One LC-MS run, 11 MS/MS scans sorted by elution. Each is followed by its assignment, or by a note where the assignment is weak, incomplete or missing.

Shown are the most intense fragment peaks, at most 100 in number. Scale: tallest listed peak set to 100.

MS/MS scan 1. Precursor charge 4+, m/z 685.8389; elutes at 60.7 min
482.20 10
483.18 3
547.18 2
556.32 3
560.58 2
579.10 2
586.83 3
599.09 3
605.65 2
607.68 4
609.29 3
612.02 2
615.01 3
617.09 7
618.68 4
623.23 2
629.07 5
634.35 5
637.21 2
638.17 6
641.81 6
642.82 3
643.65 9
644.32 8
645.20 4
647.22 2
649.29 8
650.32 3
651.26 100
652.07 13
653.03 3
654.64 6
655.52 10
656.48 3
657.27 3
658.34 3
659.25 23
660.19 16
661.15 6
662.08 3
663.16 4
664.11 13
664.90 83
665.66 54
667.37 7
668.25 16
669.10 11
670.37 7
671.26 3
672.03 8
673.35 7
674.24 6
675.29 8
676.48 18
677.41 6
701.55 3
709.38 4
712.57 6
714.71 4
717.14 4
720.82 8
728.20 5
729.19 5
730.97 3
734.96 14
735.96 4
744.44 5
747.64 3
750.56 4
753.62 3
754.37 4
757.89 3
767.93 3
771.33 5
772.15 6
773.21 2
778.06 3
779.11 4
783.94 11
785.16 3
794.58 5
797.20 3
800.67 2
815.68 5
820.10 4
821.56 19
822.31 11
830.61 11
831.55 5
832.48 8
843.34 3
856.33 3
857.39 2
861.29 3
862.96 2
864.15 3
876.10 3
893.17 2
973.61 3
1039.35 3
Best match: no reliable match

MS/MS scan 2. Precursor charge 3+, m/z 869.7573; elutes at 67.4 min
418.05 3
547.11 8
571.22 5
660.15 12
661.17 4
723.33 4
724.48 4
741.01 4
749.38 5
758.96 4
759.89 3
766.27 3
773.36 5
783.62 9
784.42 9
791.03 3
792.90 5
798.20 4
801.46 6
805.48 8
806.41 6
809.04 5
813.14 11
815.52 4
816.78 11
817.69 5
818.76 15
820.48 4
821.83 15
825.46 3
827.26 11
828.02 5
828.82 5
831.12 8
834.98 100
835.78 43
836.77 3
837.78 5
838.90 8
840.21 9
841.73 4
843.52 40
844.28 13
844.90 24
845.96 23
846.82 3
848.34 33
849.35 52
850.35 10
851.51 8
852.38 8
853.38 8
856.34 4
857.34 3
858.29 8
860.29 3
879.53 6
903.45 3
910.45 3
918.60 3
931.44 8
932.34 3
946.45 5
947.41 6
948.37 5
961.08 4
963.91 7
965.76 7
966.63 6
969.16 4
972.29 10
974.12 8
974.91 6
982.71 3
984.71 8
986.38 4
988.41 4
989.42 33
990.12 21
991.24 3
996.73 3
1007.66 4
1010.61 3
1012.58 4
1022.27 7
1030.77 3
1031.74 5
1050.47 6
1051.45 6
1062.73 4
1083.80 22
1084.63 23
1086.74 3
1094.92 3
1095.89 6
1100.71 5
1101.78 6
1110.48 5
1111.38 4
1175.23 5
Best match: QAQVKENEN(+0.98)VINEYSSILEDQR [15%] or QAQVKEN(+0.98)ENVINEYSSILEDQR [10%] or QAQVKENENVIN(+0.98)EYSSILEDQR [10%] or QAQ(+0.98)VKENENVINEYSSILEDQR [5%]
Fragment annotation (top candidate): y5 660.15 | y5 13C 661.17 | y6 773.36 | y13²⁺ 783.62 | y21³⁺ 827.26 | b14²⁺ 831.12 | y7-NH3 843.52 | y8 947.41 | y9 1110.48 | y9 13C 1111.38

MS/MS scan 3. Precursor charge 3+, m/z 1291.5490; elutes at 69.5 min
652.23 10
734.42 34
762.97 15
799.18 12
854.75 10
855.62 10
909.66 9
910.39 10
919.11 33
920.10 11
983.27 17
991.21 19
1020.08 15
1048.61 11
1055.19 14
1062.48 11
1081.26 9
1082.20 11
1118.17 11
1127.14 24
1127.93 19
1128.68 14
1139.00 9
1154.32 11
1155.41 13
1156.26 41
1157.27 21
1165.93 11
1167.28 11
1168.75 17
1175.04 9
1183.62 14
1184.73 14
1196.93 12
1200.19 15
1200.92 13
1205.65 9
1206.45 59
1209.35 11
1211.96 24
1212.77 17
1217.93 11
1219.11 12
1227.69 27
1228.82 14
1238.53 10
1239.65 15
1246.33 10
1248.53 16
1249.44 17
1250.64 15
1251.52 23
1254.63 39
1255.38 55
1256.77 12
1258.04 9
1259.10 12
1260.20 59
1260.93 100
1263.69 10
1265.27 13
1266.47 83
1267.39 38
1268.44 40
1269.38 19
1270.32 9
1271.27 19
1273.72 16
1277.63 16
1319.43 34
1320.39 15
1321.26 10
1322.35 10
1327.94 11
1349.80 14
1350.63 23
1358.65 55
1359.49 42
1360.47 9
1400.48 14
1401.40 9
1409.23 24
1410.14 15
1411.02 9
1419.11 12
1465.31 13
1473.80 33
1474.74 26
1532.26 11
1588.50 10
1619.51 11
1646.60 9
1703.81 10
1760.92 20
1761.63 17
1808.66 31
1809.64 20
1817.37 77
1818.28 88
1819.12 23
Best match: GFGSFRFPSGNQGGAGPSQGSGGGTGGSVYTEDNDDDLYG as its M+1 isotope [85%]
Fragment annotation: b6 652.23 | b15²⁺ 734.42 | b16²⁺ 762.97 | b19²⁺ 919.11 | b21²⁺ 991.21 | y9 1055.19 | b25²⁺ 1127.14 | y10 1156.26 | y10 13C 1157.27 | b28²⁺ 1227.69 | y11 1319.43 | y11 13C 1320.39 | b30²⁺ 1358.65 | b31²⁺ 1409.23 | b32²⁺ 1473.80 | b34²⁺ 1588.50 | y15 1619.51 | b37²⁺ 1760.92 | b38²⁺ 1817.37

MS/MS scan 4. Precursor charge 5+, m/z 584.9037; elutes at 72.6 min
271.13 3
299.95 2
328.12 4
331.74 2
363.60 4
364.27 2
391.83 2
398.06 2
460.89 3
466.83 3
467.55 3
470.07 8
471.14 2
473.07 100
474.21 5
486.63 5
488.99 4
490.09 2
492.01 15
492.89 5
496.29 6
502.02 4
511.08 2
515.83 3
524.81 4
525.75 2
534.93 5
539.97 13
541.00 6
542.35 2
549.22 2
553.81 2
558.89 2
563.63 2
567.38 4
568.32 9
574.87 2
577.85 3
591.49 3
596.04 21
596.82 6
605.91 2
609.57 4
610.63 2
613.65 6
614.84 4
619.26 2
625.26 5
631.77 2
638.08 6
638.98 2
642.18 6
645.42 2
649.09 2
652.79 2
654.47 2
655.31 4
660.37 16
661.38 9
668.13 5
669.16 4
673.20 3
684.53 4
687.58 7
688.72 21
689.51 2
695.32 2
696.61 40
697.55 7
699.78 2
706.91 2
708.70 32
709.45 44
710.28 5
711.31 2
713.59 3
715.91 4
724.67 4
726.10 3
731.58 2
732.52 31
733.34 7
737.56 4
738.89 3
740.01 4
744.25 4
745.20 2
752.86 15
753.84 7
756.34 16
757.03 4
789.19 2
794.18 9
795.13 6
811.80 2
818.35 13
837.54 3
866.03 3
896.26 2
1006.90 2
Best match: VADALANAAGH(+57.02)LDDLPGALSALSDLHAHK [50%] or VADALANAAGHLDDLPGALSALSDLH(+57.02)AHK [5%] or VADALANAAGHLDDLPGALSALSDLHAH(+57.02)K [5%] or VADALANAAGHLD(+57.02)DLPGALSALSDLHAHK [5%]
Fragment annotation (top candidate): b5 470.07 | b5 13C 471.14 | y14³⁺ 473.07 | y4 492.01 | y4 13C 492.89 | y10²⁺ 539.97 | y11²⁺ 596.04 | y13²⁺ 660.37 | b14²⁺ 696.61 | y14²⁺ or y20³⁺ 708.70 | b8 726.10 | y21³⁺ 732.52 | b15²⁺ 752.86 | y15-H2O²⁺ or y22³⁺ 756.34 | y23³⁺ 794.18

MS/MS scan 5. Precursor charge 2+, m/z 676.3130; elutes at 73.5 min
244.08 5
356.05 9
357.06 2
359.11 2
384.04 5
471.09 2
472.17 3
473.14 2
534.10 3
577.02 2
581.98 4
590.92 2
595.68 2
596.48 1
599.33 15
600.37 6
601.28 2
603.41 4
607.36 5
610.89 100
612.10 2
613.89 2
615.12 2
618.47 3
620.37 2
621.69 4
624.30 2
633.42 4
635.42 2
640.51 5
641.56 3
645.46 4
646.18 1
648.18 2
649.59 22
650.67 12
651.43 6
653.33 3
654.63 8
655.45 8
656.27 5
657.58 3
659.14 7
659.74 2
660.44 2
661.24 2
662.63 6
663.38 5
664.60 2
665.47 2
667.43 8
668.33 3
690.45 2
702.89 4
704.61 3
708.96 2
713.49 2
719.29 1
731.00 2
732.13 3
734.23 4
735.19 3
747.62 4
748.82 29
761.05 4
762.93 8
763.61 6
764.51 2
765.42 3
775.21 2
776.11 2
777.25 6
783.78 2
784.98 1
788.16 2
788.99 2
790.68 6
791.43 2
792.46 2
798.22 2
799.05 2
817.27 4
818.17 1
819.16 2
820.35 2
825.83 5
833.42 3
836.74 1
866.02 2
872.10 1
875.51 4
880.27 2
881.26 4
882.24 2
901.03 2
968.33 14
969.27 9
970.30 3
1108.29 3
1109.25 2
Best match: (+57.02)-YYSFFDLDPK [40%]
Fragment annotation: y2 244.08 | a2 356.05 | b2 384.04 | y4 472.17 | parent-H2O²⁺ 667.43 | b5 765.42 | y8 968.33 | y8 13C 969.27

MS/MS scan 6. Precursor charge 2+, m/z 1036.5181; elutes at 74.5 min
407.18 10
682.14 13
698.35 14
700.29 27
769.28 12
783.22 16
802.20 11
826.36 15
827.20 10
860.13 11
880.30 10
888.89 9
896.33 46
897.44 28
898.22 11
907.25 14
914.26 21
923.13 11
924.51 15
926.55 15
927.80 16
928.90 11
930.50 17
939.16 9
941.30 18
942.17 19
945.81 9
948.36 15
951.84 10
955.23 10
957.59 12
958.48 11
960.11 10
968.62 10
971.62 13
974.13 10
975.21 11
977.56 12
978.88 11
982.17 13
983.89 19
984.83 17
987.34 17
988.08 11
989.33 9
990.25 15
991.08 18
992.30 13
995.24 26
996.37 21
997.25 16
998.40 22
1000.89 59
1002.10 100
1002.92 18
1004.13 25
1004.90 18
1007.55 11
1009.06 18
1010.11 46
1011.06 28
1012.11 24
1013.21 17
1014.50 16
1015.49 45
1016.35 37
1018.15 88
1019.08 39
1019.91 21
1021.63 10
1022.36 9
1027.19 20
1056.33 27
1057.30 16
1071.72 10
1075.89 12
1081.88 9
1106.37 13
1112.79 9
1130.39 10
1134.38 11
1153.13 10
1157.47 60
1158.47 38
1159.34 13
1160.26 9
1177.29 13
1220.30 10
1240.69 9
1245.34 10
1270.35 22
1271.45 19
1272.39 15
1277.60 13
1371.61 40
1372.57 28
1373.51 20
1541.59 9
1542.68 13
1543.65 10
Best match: SEEALGLTITDN(+0.98)GAGYAFIK as its M+1 isotope [65%]
Fragment annotation: y3 407.18 | y6 698.35 | b7 700.29 | y7 769.28 | b8-H2O 783.22 | y8 826.36 | y8 13C 827.20 | b9-H2O 896.33 | b9-H2O 13C 897.44 | b9 914.26 | y9 941.30 | b10 1015.49 | parent-H2O²⁺ 1027.19 | y10 1056.33 | y10 13C 1057.30 | b11 1130.39 | y11 1157.47 | y11 13C 1158.47 | y13 1371.61 | y13 13C 1372.57 | y15 1541.59

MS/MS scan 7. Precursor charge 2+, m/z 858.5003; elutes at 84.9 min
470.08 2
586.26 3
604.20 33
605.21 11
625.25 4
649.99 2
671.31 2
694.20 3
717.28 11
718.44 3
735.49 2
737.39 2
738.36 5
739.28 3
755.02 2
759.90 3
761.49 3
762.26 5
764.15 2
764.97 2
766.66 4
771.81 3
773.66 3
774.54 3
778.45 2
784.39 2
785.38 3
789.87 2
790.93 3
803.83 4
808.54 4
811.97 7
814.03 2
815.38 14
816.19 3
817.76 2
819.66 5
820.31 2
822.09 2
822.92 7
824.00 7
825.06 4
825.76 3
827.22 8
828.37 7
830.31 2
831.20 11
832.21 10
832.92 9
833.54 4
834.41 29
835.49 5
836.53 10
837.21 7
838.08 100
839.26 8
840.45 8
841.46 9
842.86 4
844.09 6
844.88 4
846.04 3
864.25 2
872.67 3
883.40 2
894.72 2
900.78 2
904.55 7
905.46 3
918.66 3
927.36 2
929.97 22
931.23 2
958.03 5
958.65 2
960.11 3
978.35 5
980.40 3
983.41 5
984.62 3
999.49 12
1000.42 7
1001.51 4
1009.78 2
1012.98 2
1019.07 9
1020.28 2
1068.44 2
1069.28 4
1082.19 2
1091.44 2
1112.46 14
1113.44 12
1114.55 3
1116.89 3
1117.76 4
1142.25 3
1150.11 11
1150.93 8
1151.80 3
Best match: (+57.02)-LVLLELNFLPTTGTK [40%]
Fragment annotation: y6 604.20 | y6 13C 605.21 | b5 625.25 | y7 717.28 | y7 13C 718.44 | b6 738.36 | b6 13C 739.28 | b7-H2O 834.41 | y9 978.35 | b8 999.49 | b8 13C 1000.42 | y10 1091.44 | b9 1112.46 | b9 13C 1113.44

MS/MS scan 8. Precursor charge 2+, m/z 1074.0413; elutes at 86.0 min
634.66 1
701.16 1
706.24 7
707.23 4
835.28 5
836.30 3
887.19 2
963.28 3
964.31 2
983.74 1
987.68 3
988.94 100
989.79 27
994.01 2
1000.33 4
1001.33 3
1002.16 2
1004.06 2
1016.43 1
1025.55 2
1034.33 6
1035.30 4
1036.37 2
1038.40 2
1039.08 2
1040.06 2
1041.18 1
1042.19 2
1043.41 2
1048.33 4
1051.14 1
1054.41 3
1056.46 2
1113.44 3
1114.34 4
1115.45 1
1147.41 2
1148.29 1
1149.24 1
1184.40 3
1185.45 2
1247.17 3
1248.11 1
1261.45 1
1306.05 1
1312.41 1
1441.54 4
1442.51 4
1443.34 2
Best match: (+57.02)-DASVAEAWLIAQEPYLASR [35%]
Fragment annotation: y6 706.24 | y6 13C 707.23 | y7 835.28 | y7 13C 836.30 | b8 887.19 | y8 963.28 | y8 13C 964.31 | b9 1000.33 | y9 1034.33 | y9 13C 1035.30 | b10 1113.44 | b11 1184.40 | b11 13C 1185.45 | b13 1441.54 | b13 13C 1442.51

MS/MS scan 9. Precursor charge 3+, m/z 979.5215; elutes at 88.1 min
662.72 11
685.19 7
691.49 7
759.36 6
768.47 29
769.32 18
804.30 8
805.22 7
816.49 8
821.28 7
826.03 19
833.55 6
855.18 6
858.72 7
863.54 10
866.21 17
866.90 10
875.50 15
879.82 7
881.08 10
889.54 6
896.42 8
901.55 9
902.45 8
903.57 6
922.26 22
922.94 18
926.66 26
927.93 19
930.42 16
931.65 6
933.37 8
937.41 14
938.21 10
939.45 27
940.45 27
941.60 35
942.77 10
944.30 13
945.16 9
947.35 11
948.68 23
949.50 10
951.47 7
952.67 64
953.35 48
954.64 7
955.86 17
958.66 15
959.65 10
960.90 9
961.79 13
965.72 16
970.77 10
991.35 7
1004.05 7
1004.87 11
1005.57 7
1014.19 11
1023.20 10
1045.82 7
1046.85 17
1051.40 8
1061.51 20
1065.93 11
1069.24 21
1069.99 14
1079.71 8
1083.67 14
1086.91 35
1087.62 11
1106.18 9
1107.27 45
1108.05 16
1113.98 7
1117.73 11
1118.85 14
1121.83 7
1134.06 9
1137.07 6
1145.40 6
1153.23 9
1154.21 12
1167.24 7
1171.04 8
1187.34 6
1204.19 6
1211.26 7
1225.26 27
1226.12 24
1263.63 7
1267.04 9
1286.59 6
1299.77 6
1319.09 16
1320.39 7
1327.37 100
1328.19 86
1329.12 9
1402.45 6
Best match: (+57.02)-IIGFGSALLEEVDPNPANFVGAGIIHTK [35%]
Fragment annotation: y15²⁺ 768.47 | b8 816.49 | y16²⁺ 826.03 | y17²⁺ 875.50 | y21²⁺ 1117.73 | y22²⁺ 1153.23 | y24²⁺ 1225.26 | b12 1286.59 | y26²⁺ 1327.37

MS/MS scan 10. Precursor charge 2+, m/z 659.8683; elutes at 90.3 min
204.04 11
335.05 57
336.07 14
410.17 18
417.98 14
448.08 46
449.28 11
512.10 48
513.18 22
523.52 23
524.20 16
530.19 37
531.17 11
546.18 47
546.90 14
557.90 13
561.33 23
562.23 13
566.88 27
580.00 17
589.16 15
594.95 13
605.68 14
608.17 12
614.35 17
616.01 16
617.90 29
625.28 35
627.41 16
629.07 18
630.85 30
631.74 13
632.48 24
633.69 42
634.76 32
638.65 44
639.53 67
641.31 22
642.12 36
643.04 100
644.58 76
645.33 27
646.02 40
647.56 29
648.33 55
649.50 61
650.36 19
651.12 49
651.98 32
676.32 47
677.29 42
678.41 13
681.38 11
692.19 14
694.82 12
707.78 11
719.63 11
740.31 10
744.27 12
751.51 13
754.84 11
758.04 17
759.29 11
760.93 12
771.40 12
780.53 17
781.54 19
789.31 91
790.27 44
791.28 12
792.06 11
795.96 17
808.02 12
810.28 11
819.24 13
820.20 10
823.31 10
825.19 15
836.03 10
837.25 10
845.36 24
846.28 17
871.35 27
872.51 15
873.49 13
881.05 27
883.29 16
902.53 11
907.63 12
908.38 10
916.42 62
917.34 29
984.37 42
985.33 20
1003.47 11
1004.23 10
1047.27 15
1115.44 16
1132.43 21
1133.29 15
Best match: SVETLLDLIM(+57.02)K [50%] or SVETLLDLIMK(+57.02) [25%]
Fragment annotation (top candidate): y2 335.05 | y3 448.08 | y3 13C 449.28 | b5 530.19 | b5 13C 531.17 | y4 561.33 | y9²⁺ 566.88 | b6-H2O 625.28 | parent-H2O²⁺ 651.12 | y5 676.32 | b7-H2O 740.31 | y6 789.31 | y6 13C 790.27 | b8 871.35 | b8 13C 872.51 | y7 902.53 | b9 984.37 | b9 13C 985.33 | y8 1003.47 | y9 1132.43 | y9 13C 1133.29

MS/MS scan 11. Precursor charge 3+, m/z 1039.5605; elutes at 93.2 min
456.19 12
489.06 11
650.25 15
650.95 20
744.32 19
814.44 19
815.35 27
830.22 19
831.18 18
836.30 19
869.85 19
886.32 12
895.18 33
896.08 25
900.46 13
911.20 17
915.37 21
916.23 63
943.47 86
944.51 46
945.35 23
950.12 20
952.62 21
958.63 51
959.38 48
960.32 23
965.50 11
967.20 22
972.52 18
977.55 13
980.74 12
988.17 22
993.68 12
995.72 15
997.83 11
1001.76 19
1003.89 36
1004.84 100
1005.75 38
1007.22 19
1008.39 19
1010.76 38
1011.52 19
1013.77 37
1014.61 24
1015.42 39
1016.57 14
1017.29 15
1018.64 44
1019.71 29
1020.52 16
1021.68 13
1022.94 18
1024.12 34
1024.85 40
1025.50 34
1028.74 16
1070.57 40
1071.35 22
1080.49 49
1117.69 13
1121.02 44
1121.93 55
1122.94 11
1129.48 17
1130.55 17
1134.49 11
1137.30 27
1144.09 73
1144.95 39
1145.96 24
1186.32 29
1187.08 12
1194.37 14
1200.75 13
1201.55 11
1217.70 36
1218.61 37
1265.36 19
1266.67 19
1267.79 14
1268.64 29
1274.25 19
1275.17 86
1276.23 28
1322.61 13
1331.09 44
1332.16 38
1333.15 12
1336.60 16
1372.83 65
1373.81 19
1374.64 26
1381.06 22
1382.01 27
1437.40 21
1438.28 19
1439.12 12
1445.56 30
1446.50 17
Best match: no confident match

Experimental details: Digestion of the proteins employed trypsin. For these spectra the fragmentation method was CID. Expect fragment mass errors of up to 0.5 m/z.